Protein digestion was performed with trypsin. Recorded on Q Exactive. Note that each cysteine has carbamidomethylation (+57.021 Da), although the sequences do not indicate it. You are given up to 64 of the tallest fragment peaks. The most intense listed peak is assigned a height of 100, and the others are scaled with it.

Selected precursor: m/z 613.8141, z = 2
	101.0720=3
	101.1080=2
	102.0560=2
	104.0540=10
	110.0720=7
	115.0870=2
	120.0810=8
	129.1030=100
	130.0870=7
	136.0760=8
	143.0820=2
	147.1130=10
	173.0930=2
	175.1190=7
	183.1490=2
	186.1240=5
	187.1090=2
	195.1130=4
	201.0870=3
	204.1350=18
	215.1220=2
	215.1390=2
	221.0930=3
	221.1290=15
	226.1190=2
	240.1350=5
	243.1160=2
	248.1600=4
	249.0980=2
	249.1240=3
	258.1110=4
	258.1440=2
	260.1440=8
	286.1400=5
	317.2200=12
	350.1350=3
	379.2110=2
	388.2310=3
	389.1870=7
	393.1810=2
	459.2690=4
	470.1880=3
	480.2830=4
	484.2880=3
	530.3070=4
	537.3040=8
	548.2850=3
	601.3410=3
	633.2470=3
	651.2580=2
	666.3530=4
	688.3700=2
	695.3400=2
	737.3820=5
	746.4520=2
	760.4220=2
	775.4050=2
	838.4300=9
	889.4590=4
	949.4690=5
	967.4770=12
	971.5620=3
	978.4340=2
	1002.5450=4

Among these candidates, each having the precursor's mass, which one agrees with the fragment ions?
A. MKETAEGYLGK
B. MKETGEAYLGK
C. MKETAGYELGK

Option A: MKETAEGYLGK.

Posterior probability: 0.90
Fragment ions: y(1) = 147.1130, y(2) = 204.1350, y(3) = 317.2200, y(4) = 480.2830, y(5) = 537.3040, y(6) = 666.3530, y(7) = 737.3820, y(8) = 838.4300, y(9) = 967.4770, y(10)^2 = 548.2850, b(2) = 260.1440, b(3) = 389.1870, y(1)-18 = 129.1030, y(1)-17 = 130.0870, y(2)-18 = 186.1240, y(2)-17 = 187.1090, y(9)-18 = 949.4690, b(2)-17 = 243.1160, internal-AEG = 258.1110, internal-EGY = 350.1350, imm(K) = 101.1080, imm(E) = 102.0560, imm(M) = 104.0540, imm(Y) = 136.0760